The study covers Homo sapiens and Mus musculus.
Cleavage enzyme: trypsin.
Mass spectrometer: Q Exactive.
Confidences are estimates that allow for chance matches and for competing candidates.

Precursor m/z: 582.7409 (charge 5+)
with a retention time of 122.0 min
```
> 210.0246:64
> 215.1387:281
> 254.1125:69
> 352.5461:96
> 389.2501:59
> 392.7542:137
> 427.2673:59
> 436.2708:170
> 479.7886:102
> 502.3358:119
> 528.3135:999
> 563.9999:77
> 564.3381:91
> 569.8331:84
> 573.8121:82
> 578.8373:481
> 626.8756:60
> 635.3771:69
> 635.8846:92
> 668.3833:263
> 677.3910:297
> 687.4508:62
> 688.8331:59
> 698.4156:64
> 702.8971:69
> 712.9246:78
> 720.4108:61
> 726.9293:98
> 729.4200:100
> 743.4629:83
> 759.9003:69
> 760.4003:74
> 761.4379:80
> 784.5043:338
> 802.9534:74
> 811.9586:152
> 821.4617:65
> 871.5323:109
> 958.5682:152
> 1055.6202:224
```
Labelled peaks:
389.2501: y3
502.3358: y4
687.4508: y6
784.5043: y7
392.7542: y7++
871.5323: y8
436.2708: y8++
958.5682: y9
479.7886: y9++
1055.6202: y10
528.3135: y10++
352.5461: y10+++
578.8373: y11++
635.3771: y12++
729.4200: y14++
215.1387: b2
698.4156: b6
677.3910: b12++
726.9293: b13++
427.2673: y8-H2O++
720.4108: y14-H2O++
668.3833: b12-H2O++
761.4379: b14-H2O++
811.9586: b15-H2O++
635.8846: y12++ 13C
Peptide: TLLDRVKLESPTVSTLTPSSPGKLLTR
Estimated confidence: secure, 99%
Modifications: none | Theoretical neutral mass: 2908.6597 Da | Error: +2.9 ppm | Share of listed intensity explained: 81% | Cleavages seen: 13 of 26 | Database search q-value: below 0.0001 | Organism: Homo sapiens | Neutral mass: 2908.668 Da | Stretches of unproven order: T1-L2, L3-V6, K7-T12, S14-T15, G22-K23, L25-R27